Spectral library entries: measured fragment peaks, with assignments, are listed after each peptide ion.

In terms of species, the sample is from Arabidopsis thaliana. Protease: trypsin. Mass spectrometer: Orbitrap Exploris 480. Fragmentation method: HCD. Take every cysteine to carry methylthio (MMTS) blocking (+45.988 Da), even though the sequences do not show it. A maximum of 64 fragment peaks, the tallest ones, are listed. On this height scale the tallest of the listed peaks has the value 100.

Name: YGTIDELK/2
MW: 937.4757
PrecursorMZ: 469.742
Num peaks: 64
120.081 2
124.112 4
129.103 10 y1-H2O
130.087 5 y1-NH3
136.076 43 Y immonium
147.113 13 y1
148.076 2
169.134 100
173.093 1
173.129 10
175.090 3
187.145 2
193.098 3 a2
197.129 3
199.108 2
201.088 5
201.124 2
203.085 3 b2-H2O
217.138 70
219.063 3
221.093 4 b2
227.288 2
227.305 1
228.106 3
245.077 1
245.133 13
247.058 6
260.198 5 y2
265.068 2
278.099 1
284.125 2
296.111 9
302.135 3
313.187 1
332.129 2
348.189 1
355.162 2
358.162 2
371.230 1 y3-H2O
375.153 4
379.209 2 y7-H2O++
393.163 70
433.176 2
450.185 3
461.273 2
476.201 5
494.211 24
498.220 2
504.268 5 y4
523.301 2
576.300 4
587.234 1
605.243 5
617.352 4 y5
623.254 8
650.265 2
676.281 8
694.292 76
718.400 5 y6
739.364 5
757.411 4 y7-H2O
775.421 14 y7
807.322 3
825.332 38
Reliability: high